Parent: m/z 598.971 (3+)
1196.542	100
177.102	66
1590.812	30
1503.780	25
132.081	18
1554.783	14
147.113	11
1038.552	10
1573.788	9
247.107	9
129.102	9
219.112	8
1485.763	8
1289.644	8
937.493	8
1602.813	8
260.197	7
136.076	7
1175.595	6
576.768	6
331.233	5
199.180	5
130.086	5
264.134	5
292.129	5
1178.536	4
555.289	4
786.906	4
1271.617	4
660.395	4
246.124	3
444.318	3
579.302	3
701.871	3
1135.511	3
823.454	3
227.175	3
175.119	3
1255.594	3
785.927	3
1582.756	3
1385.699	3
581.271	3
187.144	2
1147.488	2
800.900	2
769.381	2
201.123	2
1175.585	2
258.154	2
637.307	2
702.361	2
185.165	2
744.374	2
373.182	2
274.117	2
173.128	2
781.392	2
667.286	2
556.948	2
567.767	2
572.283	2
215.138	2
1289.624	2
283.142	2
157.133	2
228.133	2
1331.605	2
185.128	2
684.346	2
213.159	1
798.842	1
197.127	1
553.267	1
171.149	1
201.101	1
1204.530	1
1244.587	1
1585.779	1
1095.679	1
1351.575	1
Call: [Carbamidomethyl]-FSTLNHTNYSELALK (prob. 80%)
Precursor neutral mass: 1793.891 Da
Fragment assignments:
129.102 → y1-18
130.086 → y1-17
136.076 → Imm-Y
147.113 → y1
157.133 → internal LA-28
177.102 → a1
185.128 → internal LA
187.144 → internal TL-28
197.127 → internal TL-18
215.138 → internal TL
228.133 → internal LN
260.197 → y2
264.134 → a2
274.117 → b2-18
292.129 → b2
331.233 → y3
444.318 → y4
579.302 → y10-18(2+)
660.395 → y6
667.286 → b11-18(2+)
701.871 → y12(2+)
786.906 → y14-18(2+)
823.454 → y7
937.493 → y8
1038.552 → y9
1135.511 → b9
1175.595 → y10
1204.530 → b10-18
1271.617 → y11-18
1289.644 → y11
1351.575 → b11
1385.699 → y12-17
1485.763 → y13-18
1503.780 → y13
1573.788 → y14-17
1590.812 → y14

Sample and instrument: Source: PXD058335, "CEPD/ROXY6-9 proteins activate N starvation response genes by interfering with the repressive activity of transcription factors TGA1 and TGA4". The sample was obtained from Arabidopsis thaliana. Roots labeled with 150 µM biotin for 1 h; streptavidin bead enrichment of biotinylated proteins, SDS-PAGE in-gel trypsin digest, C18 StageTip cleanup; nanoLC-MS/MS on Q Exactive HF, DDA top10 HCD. Experimental condition: strain: Col-0; material: root; treatment: biotin 150 µM, 1 h; extract: streptavidin pull-down of biotinylated proteins. The sample was digested using trypsin. What were the spectra measured on? Q Exactive HF. Fragment m/z values are singly charged equivalents where a charge could be assigned, and as recorded otherwise.